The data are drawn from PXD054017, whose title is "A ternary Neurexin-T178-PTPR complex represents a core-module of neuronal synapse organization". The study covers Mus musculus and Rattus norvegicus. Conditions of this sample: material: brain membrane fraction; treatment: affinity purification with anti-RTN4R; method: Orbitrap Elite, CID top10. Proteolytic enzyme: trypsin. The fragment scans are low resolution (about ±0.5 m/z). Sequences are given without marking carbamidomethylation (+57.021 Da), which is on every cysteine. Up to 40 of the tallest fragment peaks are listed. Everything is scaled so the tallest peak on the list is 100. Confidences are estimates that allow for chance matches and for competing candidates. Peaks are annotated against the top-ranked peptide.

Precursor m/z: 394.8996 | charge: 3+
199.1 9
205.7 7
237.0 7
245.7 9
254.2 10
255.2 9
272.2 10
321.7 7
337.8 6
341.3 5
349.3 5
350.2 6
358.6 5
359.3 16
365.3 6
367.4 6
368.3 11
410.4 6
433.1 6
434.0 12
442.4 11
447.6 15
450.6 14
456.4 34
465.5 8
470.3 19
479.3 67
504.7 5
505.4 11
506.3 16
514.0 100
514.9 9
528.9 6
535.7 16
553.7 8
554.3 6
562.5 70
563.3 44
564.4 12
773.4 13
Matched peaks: y_2 at 272.2; y_3 at 359.3; y_4 at 506.3; y_7 at 773.4; y_8++ at 465.5; y_9++ at 514.0; b_3 at 410.4; b_3++ at 205.7; b_8++ at 456.4
Peptide: RPRPLGFSPR
P(correct): 0.99
PTMs: none
Theoretical neutral mass: 1181.6782 Da
Intensity explained: 33%
Measured neutral mass: 1181.677 Da
Order not shown by the fragments: P4-G6, P9-R10